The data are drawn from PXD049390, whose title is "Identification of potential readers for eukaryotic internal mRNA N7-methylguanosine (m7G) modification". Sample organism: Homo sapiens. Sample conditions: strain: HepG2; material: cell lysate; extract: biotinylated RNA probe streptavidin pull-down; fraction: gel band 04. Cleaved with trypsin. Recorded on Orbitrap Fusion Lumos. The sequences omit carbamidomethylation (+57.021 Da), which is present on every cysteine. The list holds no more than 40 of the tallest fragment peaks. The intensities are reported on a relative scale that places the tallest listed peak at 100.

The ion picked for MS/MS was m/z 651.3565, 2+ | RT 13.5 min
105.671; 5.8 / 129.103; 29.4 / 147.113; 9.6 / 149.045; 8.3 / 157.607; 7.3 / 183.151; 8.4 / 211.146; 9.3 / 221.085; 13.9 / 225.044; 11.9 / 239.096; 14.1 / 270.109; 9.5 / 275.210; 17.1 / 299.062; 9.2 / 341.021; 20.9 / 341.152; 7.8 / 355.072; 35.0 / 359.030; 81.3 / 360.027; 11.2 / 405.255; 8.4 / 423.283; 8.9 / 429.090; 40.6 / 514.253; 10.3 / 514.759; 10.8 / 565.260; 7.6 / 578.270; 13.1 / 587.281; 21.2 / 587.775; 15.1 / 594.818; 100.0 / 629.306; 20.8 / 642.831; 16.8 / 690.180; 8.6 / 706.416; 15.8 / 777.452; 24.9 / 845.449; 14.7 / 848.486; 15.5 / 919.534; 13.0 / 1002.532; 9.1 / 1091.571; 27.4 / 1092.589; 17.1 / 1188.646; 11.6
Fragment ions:
mz,ion
147.113,y1 +K
275.210,y2 +K
706.416,y7
777.452,y8 +A
848.486,y9 +A
919.534,y10 +A
1091.571,y12 +GD
1188.646,y13 +P
594.818,y13 2+
211.146,b2 +LP
129.103,y1-H2O
183.151,a2
270.109,internal-PGD
Call: LPGDAAASSSAVKK
Confidence: 99%
PTMs: none
Error: -0.2 ppm
Matched intensity: 39%
Protein match: RNA polymerase I-specific transcription initiation factor RRN3 (RRN3, Q9NYV6)
Residues: 10-23
Species: Homo sapiens